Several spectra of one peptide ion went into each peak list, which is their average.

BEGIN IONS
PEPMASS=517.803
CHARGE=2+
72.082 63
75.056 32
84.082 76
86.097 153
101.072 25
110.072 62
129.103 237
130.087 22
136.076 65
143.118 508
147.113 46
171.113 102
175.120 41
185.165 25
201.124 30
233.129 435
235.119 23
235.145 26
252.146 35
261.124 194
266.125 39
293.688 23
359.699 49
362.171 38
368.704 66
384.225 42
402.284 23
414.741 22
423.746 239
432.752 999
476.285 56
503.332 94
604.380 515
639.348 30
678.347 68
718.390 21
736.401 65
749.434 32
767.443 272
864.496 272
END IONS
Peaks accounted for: 147.113 [y_1], 402.284 [y_3], 503.332 [y_4], 604.380 [y_5], 767.443 [y_6], 384.225 [y_6²⁺], 864.496 [y_7], 432.752 [y_7²⁺], 171.113 [b_2], 129.103 [y_1-H2O], 130.087 [y_1-NH3], 293.688 [y_5-H2O²⁺], 749.434 [y_6-H2O], 423.746 [y_7-H2O²⁺], 143.118 [a_2], 201.124 [int(TV)], 233.129 [int(PY-CO)], 261.124 [int(PY)], 362.171 [int(PYT)], 718.390 [int(PYTTVR)], 72.082 [imm(V)], 84.082 [imm(K-NH3)], 86.097 [imm(L/I)], 136.076 [imm(Y)]
ID: GIPYTTVRK
Estimated probability: 0.99
Other possibilities: none found
Mods: none
Molecular formula: C47H79N13O13
Theoretical neutral mass: 1033.5920 Da
Protein match: Protein translocase subunit SecD (secD, P0AG90)
Protein positions: 162-170
Species: Escherichia coli

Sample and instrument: The sample is from Escherichia coli. Ion dissociation was performed by HCD.